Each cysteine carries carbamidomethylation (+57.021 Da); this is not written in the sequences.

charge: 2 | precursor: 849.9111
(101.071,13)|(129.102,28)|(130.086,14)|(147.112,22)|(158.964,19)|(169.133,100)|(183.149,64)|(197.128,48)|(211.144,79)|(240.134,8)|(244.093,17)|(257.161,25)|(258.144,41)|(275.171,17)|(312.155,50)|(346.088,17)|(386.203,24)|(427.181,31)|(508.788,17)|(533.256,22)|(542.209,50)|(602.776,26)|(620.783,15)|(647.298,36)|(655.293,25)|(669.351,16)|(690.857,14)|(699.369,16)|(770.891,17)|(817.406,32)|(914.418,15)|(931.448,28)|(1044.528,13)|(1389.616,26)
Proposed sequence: LPVDDDINGLNEEQK
ID confidence: 0.99
Could also be: none in contention
Elemental formula: C71H115N19O29 | Calculated mass: 1697.8108 Da | Precursor mass error: -1.9 ppm | Backbone bonds with an ion: 9 of 14 | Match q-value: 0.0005 | Source protein: Isovaleryl-CoA dehydrogenase, mitochondrial (Ivd, P12007) | Taxon: Rattus norvegicus | Precursor neutral mass: 1697.808 Da | Residues whose order the peaks leave open: L1-P2, G9-L10
Peak annotations:
(101.071,13) <Q immonium>|(129.102,28) <y1-H2O>|(130.086,14) <y1-NH3>|(147.112,22) <y1>|(158.964,19) <?>|(169.133,100) <internal PV-CO>|(183.149,64) <a2>|(197.128,48) <internal PV>|(211.144,79) <b2>|(240.134,8) <?>|(244.093,17) <internal NE>|(257.161,25) <y2-H2O>|(258.144,41) <y2-NH3>|(275.171,17) <y2>|(312.155,50) <internal PVD>|(346.088,17) <internal DDD>|(386.203,24) <y3-H2O>|(427.181,31) <internal PVDD>|(508.788,17) <?>|(533.256,22) <y4>|(542.209,50) <internal PVDDD>|(602.776,26) <?>|(620.783,15) <?>|(647.298,36) <y5>|(655.293,25) <b6>|(669.351,16) <?>|(690.857,14) <?>|(699.369,16) <?>|(770.891,17) <?>|(817.406,32) <y7>|(914.418,15) <y8-NH3>|(931.448,28) <y8>|(1044.528,13) <y9>|(1389.616,26) <y12>

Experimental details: The analysed material came from Rattus norvegicus. The sample: method: nanoLC-MS/MS, data-dependent acquisition, label-free. The protease used was trypsin.